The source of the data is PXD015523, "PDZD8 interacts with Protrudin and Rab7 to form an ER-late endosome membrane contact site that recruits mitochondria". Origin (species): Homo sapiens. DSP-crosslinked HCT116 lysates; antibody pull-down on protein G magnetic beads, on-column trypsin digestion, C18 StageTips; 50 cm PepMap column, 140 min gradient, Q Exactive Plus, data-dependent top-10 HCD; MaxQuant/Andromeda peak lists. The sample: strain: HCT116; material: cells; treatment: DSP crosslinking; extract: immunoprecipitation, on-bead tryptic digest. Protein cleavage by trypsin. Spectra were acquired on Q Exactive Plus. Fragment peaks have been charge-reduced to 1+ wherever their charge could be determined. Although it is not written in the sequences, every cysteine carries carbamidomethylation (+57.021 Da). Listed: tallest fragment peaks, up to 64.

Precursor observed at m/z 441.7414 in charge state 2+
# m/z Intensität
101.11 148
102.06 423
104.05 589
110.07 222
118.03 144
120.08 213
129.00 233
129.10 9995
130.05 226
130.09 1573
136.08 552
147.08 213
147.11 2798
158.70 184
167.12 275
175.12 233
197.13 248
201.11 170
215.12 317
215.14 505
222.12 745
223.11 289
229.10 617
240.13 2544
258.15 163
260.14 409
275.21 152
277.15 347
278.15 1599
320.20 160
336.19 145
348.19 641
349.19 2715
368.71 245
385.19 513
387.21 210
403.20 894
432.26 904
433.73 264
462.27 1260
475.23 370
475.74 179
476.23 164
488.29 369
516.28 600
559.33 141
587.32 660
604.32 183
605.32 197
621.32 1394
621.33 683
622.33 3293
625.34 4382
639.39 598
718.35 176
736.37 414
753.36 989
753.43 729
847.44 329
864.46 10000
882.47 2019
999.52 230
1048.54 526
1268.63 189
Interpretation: EKYLAMK (almost certain, 99%)
Modifications: none
Chemical formula: C40H67N9O11S
Monoisotopic mass: 881.4681 Da
Explained intensity: 57%
Bonds covered: 6 of 6
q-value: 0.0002
Source protein: Probable E3 ubiquitin-protein ligase HERC1 (HERC1, Q15751)
Precursor neutral mass: 881.468 Da
Residues the ladder does not order: none
Peak labels:
immonium K	101.11
a1	102.06
immonium M	104.05
y1-18	129.10
y1-17	130.09
immonium Y	136.08
y1	147.11
b2-18	240.13
b2	258.15
y2-18	260.14
y2	278.15
int YLA	348.19
y3	349.19
y6-17^2+	368.71
b3-18	403.20
y4	462.27
b4-18	516.28
b5-18	587.32
b5	605.32
y5	625.34
b6	736.37
y6	753.43
precursor	882.47